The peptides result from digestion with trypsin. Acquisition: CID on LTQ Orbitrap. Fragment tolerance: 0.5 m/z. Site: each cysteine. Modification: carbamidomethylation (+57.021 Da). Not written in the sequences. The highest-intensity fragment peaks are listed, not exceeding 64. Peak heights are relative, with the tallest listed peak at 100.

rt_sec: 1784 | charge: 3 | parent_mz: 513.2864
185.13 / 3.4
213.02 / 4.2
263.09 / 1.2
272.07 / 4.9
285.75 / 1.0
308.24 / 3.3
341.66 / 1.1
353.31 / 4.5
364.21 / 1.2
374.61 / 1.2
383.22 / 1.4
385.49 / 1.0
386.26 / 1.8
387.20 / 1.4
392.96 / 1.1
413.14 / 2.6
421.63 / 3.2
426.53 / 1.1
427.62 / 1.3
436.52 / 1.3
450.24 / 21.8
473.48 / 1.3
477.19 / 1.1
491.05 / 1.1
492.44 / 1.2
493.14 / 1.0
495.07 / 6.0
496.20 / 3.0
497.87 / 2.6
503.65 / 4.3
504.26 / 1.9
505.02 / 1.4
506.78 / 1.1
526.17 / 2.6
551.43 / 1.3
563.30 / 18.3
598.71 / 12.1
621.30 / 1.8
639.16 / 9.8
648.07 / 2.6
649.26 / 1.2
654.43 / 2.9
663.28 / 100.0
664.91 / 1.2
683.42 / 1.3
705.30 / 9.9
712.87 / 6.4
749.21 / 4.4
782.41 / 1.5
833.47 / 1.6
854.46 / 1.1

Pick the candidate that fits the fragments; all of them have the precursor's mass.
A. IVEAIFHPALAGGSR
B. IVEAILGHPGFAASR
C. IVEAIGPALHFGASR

Option B: IVEAILGHPGFAASR. Matched ions (b and y): 10 for A, 15 for B and 9 for C.

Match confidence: 99%
Peak annotations:
a2 185.13
b2 213.02
y7++ 353.31
b4 413.14
y8++ 421.63
y9++ 450.24
b5 526.17
y11++ 563.30
y12++ 598.71
b6 or b13++ 639.16
y13-H2O++ 654.43
y13++ 663.28
y7 705.30
y14++ 712.87